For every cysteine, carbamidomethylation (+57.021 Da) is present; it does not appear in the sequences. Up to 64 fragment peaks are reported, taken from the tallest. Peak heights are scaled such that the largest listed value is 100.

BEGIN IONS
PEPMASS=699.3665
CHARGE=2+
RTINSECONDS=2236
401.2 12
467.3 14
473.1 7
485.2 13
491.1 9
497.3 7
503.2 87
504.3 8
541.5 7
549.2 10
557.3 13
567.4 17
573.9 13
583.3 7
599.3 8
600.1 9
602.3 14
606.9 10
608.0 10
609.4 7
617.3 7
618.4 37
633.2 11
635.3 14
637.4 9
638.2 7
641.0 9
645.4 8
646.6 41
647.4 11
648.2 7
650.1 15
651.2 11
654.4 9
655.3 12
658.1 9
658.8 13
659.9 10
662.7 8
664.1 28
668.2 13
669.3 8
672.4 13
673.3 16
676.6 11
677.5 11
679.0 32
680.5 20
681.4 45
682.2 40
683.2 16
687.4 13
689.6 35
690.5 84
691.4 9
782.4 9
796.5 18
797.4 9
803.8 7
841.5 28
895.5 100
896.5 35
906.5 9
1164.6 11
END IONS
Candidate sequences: {"AEDLKPAAVPTAAGS": "confident"}
Formula: C60H100N16O22
Monoisotopic mass: 1396.7198 Da
Mass error: -1.0 ppm
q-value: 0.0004
Fragment matches:
* 401.2 = a4+
* 485.2 = y6-H2O+ or y11++
* 503.2 = y6+
* 504.3 = y6+ 13C
* 557.3 = b5+
* 599.3 = y13++
* 602.3 = y7+
* 618.4 = b13++
* 654.4 = b6+
* 664.1 = y14++
* 673.3 = y8+
* 690.5 = precursor-H2O++
* 796.5 = b8+
* 797.4 = b8+ 13C
* 841.5 = y10+
* 895.5 = b9+
* 896.5 = b9+ 13C
* 1164.6 = b12+

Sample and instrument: Digested with trypsin. Fragmentation: CID. The fragment scans are low resolution (about ±0.5 m/z).